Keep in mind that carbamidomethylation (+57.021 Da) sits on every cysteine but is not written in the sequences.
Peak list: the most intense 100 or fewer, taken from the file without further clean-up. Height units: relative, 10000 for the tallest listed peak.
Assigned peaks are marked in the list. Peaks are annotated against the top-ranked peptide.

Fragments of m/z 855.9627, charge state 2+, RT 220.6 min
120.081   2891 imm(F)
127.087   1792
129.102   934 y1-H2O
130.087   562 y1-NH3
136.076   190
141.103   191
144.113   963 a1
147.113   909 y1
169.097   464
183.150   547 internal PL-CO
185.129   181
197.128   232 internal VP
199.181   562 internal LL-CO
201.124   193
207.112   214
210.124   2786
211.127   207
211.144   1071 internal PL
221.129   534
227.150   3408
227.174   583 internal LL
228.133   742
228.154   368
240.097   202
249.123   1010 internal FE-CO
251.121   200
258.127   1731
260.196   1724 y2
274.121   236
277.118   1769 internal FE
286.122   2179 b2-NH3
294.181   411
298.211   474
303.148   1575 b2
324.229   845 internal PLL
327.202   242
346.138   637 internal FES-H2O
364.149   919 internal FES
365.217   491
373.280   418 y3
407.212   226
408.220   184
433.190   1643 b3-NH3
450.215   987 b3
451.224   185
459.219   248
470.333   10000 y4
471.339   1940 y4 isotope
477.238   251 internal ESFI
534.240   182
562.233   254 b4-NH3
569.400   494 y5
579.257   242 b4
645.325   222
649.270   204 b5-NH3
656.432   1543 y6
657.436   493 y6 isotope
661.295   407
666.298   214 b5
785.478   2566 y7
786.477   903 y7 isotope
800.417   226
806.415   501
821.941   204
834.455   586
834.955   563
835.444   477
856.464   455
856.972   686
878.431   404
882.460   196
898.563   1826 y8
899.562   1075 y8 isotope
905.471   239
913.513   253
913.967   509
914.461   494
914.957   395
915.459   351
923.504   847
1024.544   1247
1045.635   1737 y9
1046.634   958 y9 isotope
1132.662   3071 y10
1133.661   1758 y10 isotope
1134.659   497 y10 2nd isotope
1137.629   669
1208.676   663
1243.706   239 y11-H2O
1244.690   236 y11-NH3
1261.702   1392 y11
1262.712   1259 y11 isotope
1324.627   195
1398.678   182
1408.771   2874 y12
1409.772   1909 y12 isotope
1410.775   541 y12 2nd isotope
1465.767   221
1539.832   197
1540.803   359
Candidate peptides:
1. [Carbamyl]-KMFESFIESVPLLK - 99%
PTMs: carbamylation on the N-terminus
Molecular formula: C80H127N17O22S
Calculated mass: 1709.9062 Da
Error: +2.7 ppm
Explained intensity: 69%
Bonds covered: 12 of 13
From protein: cAMP-dependent protein kinase type II-alpha regulatory subunit (PRKAR2A, P13861)
Protein positions: 250-263
Organism: Homo sapiens
Residues whose order the peaks leave open: K1-M2

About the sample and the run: The analysed material came from Homo sapiens. Sample details: strain: LoVo. Protease for the digest: trypsin. The experiment used HCD for fragmentation.